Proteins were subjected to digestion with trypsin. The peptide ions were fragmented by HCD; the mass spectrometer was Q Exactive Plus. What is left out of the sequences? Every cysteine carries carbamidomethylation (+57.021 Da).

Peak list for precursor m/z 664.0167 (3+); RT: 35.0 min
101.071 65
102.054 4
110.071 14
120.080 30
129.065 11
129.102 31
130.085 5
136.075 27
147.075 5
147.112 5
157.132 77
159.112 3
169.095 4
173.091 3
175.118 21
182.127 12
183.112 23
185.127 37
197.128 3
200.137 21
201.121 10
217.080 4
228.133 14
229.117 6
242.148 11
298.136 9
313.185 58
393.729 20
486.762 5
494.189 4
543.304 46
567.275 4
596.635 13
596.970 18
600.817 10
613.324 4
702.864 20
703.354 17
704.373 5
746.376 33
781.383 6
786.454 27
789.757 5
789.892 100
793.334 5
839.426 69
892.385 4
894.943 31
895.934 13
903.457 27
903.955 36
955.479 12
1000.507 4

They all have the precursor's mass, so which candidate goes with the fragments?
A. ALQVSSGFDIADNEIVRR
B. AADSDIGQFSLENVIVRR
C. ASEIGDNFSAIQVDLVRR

The answer is A, ALQVSSGFDIADNEIVRR. Matching b and y ions: 13 for A, 1 for B and 1 for C.

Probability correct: 99%
Peak identities:
789.892: y14(2+)
157.132: a2
839.426: y15(2+)
101.071: Q immonium
313.185: b3
543.304: y9(2+)
185.127: b2
903.955: y16(2+) isotope
746.376: y13(2+)
894.943: y16-NH3(2+)
120.080: F immonium
786.454: y6
903.457: y16(2+)
200.137: int QV-CO
175.118: y1
393.729: y6(2+)
702.864: y12(2+)
228.133: int QV
242.148: int LQ
201.121: int DI-CO
600.817: y10(2+)
781.383: y14-NH3(2+)
229.117: int DI
486.762: y8(2+)
102.054: E immonium
1000.507: b10-H2O